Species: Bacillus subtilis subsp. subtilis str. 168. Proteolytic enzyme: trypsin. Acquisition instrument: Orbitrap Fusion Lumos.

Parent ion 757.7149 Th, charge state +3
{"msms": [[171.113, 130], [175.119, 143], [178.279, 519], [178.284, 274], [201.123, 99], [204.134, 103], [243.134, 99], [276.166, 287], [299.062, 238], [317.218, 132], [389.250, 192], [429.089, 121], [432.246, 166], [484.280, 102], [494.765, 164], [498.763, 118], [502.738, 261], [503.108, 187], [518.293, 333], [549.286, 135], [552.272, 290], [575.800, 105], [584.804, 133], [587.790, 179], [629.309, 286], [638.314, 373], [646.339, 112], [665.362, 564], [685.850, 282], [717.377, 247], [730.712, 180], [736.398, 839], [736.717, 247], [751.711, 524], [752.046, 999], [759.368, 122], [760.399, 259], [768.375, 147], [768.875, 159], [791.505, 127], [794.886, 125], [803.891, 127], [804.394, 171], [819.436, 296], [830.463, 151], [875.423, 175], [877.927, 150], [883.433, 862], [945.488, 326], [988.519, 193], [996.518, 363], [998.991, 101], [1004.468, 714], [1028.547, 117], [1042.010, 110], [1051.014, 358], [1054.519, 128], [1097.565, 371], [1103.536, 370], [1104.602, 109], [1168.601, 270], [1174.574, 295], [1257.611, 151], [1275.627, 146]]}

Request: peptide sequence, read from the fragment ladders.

In neutral form, the 3+ precursor at m/z 757.7149 has a mass of 2270.123 Da.

Beginning at water plus a proton (19.018), read the y ions from the C-terminus:
y1 175.119: +156.101 = R
y2 276.166: +101.047 = T
y3 389.250: +113.084 = L/I
y4 518.293: +129.043 = E
y5 665.362: +147.069 = F
y6 736.398: +71.036 = A
y7 883.433: +147.035 = M(+15.99)
y8 996.518: +113.085 = L/I
y9 1097.565: +101.047 = T
y10 1168.601: +71.036 = A
Gap between the last y ion and the whole peptide (MH+): 1102.53 = residues left unassigned

b ions: N-terminus first, starting mass one proton (1.007):
b? 760.399: +759.392 = residues left unassigned
b? 875.423: +115.024 = D
b? 1004.468: +129.045 = E
b? 1103.536: +99.068 = V
b? 1174.574: +71.038 = A
b? 1275.627: +101.053 = T

These singly charged ions give only part of the sequence: <gap 759.392>DEVATLM(ox)AFELTR. Any L could be I.

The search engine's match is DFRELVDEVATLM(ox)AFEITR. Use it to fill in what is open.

759.392: DFRELV, 759.392 by calculation
Calculated mass 2270.125 Da; observed 2270.123 Da.

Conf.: very strong, 99%
Peak identities: 175.119 -> y1, 276.166 -> y2, 389.250 -> y3, 518.293 -> y4, 665.362 -> y5, 736.398 -> y6, 883.433 -> y7, 996.518 -> y8, 498.763 -> y8²⁺, 1097.565 -> y9, 549.286 -> y9²⁺, 1168.601 -> y10, 584.804 -> y10²⁺, 760.399 -> b6, 875.423 -> b7, 1004.468 -> b8, 502.738 -> b8²⁺, 1103.536 -> b9, 552.272 -> b9²⁺, 1174.574 -> b10, 587.790 -> b10²⁺, 1275.627 -> b11, 638.314 -> b11²⁺, 768.375 -> b13²⁺, 803.891 -> b14²⁺, 819.436 -> y7-CH4SO, 1104.602 -> y10-CH4SO, 575.800 -> y10-H2O²⁺, 1257.611 -> b11-H2O, 629.309 -> b11-H2O²⁺, 685.850 -> b12-H2O²⁺, 759.368 -> b13-H2O²⁺, 794.886 -> b14-H2O²⁺, 751.711 -> precursor-H2O³⁺, 752.046 -> precursor-NH3³⁺, 171.113 -> int. VA, 243.134 -> int. EL, 768.875 -> b13²⁺ 13C, 804.394 -> b14²⁺ 13C